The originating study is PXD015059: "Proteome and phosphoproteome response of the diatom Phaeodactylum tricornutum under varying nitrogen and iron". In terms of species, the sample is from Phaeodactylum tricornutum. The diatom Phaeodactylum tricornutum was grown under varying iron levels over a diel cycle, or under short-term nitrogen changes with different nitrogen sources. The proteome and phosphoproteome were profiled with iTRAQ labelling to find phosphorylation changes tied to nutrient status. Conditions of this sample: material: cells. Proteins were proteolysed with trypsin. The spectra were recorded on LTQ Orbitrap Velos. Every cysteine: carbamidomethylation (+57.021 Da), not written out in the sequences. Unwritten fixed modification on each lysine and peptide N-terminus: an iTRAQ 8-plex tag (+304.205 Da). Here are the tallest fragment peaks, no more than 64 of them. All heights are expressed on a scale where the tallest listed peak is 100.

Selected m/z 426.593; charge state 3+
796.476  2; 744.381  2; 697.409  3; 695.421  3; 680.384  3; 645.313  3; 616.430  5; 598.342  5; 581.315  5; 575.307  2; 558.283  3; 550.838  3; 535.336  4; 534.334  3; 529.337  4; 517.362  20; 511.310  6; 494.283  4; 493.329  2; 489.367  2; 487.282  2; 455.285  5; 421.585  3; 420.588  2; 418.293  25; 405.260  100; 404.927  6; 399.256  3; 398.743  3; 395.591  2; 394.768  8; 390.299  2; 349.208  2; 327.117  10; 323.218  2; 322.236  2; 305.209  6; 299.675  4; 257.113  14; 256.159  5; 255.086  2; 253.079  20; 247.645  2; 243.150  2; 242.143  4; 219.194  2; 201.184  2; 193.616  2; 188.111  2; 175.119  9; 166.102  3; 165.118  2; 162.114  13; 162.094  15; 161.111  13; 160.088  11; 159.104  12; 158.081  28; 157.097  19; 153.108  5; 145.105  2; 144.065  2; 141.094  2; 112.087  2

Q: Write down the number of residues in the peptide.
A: 8 residues.

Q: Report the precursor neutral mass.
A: It comes to 1276.757 Da, via (m/z − 1.00728) × 3.

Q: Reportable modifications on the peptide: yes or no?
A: Yep: oxidation on M6.

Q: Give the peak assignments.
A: {"y1": 175.119, "y4": 575.307, "b1": 418.293, "b2": 517.362, "b3": 616.430, "y4-CH4SO": 511.310, "y4-NH3": 558.283, "y5-CH4SO": 598.342, "y5-NH3": 645.313, "y6-CH4SO": 697.409, "y6-NH3": 744.381, "y7-CH4SO": 796.476, "a1": 390.299, "a2": 489.367, "precursor-CH4SO^3": 405.260, "precursor-H2O^3": 420.588, "imm R-NH3": 112.087, "whole tag": 305.209}

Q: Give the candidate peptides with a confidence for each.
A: IVVSPM(ox)RR
Reliability: 99%

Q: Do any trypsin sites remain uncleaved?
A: The number of missed sites is 1: after R7.

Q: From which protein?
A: N-acetyltransferase domain-containing protein (PHATRDRAFT_47498, B7G3K3), residues 102 to 109.